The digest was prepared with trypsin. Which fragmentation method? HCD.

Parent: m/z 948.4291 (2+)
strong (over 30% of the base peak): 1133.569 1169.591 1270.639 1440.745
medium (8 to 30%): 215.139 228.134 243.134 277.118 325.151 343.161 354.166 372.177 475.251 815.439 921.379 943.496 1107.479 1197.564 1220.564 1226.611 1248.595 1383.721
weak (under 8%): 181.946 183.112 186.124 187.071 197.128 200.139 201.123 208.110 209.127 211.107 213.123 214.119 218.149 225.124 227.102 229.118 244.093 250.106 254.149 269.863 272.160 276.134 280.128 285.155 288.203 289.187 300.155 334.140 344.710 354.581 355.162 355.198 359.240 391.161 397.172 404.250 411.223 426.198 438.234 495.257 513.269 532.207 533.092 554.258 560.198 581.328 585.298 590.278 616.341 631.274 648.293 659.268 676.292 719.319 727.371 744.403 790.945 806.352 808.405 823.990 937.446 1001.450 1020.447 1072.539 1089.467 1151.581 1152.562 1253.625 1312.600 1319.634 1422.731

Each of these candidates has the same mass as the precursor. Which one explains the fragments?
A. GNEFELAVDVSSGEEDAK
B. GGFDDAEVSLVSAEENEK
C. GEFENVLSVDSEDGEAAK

The answer is C. In terms of matched b and y ions, the counts are 4 for A, 4 for B and 14 for C.

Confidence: secure
Ions assigned: {"y2": 218.149, "y3": 289.187, "y5": 475.251, "y6": 590.278, "y7": 719.319, "y8": 806.352, "y9": 921.379, "y10": 1020.447, "y11": 1107.479, "y12": 1220.564, "y13": 1319.634, "b2": 187.071, "b3": 334.140, "b6": 676.292, "y2-H2O": 200.139, "y2-NH3": 201.123, "y3-NH3": 272.160, "y11-H2O": 1089.467, "b5-NH3": 560.198, "b6-NH3": 659.268}
Another precursor seems to contribute: EVNLGLTPEQAQQEALR, 2+, precursor 948.49. Ions: b2 229.118, y2 288.203, b3 343.161, y3 359.240, b5 513.269, y5 616.341, y6 744.403, y7 815.439, y8 943.496, y9 1072.539, y10 1169.591, y11 1270.639, y12 1383.721, y13 1440.745